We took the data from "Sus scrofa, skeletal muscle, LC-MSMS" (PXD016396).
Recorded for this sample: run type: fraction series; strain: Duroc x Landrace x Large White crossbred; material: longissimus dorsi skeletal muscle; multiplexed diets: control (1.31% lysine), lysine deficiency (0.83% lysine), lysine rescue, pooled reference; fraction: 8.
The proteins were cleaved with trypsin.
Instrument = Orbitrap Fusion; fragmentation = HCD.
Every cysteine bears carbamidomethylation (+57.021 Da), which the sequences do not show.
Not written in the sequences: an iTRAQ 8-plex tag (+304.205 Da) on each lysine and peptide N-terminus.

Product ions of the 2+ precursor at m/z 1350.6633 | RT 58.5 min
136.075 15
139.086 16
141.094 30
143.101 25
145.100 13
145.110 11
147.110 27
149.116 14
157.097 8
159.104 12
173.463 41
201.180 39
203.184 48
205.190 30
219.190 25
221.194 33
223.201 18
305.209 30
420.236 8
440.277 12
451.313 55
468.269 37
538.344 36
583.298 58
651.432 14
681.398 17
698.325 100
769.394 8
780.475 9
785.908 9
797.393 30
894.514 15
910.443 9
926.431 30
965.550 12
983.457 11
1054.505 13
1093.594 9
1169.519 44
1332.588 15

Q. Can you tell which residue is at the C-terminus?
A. It is lysine (K).

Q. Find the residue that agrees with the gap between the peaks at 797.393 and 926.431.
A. It works out to 129.038, which fits glutamate (E) (residue mass 129.043).

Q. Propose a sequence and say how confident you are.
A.
#1 YDDVEGAN[Deamidated]YFQQANELSK - 0.99

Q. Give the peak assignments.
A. 136.075 [Imm-Y] | 305.209 [whole tag] | 440.277 [a1] | 451.313 [y1] | 468.269 [b1] | 538.344 [y2] | 583.298 [b2] | 651.432 [y3] | 698.325 [b3] | 769.394 [a4] | 780.475 [y4] | 797.393 [b4] | 894.514 [y5] | 926.431 [b5] | 965.550 [y6] | 983.457 [b6] | 1054.505 [b7] | 1093.594 [y7] | 1169.519 [b8] | 1332.588 [b9]

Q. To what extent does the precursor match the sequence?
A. A theoretical m/z of 1350.6661 puts the error at -2.1 ppm.

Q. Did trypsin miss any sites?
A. No.

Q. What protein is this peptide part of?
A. NADH-ubiquinone oxidoreductase 75 kDa subunit, mitochondrial (NDUFS1, A0A8D1AAL8), residues 678 to 695; it is shared, with other genes numbering 3.

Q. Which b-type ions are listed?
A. b1, b2, b3, b4, b5, b6, b7, b8 and b9.